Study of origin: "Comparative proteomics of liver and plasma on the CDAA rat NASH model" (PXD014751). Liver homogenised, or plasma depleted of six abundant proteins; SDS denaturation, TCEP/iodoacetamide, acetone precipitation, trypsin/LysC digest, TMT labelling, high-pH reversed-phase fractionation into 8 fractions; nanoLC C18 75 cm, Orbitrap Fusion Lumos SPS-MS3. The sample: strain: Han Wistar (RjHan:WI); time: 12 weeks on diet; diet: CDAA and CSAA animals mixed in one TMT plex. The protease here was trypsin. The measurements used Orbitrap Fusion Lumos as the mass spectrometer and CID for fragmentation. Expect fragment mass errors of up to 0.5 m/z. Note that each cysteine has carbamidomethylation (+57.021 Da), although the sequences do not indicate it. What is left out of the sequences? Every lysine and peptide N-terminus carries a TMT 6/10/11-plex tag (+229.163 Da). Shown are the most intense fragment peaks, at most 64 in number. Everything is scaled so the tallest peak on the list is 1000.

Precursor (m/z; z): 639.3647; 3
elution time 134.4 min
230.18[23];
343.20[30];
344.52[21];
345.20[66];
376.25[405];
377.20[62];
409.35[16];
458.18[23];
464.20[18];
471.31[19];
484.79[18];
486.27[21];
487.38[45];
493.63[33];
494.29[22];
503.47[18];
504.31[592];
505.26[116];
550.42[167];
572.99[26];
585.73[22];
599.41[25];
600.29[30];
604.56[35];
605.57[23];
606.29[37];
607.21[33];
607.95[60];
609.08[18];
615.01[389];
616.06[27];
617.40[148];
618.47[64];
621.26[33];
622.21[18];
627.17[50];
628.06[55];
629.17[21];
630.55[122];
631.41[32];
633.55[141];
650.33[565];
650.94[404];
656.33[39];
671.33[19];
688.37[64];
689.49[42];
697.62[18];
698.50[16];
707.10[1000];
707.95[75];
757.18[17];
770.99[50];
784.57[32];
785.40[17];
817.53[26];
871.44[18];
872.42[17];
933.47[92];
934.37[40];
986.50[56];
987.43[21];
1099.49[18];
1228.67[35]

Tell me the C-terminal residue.
K = lysine.

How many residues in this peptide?
It contains 13 residues.

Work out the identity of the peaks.
376.25 [y1], 504.31 [y2], 617.40 [y3], 688.37 [y4], 817.53 [y5], 630.55 [y9(2+)], 343.20 [b1], 471.31 [b2], 656.33 [b4], 784.57 [b5], 871.44 [b6], 986.50 [b7], 550.42 [b8(2+)], 1228.67 [b9], 615.01 [b9(2+)], 650.33 [b10(2+)], 707.10 [b11(2+)], 770.99 [b12(2+)], 486.27 [y2-H2O], 487.38 [y2-NH3], 599.41 [y3-H2O], 633.55 [p-H2O(3+)], 377.20 [y1+i], 505.26 [y2+i], 618.47 [y3+i], 785.40 [b5+i], 987.43 [b7+i]

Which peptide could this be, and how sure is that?
IQGQQSDLEALQK
Probability: 99%
Could also be: none

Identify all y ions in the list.
y1, y2, y3, y4, y5 and y9.

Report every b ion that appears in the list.
b1, b2, b4, b5, b6, b7, b8, b9, b10, b11 and b12.

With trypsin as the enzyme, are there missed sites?
None present.

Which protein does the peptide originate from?
C-type lectin domain family 4 member F (Clec4f, P10716), residues 381 to 393.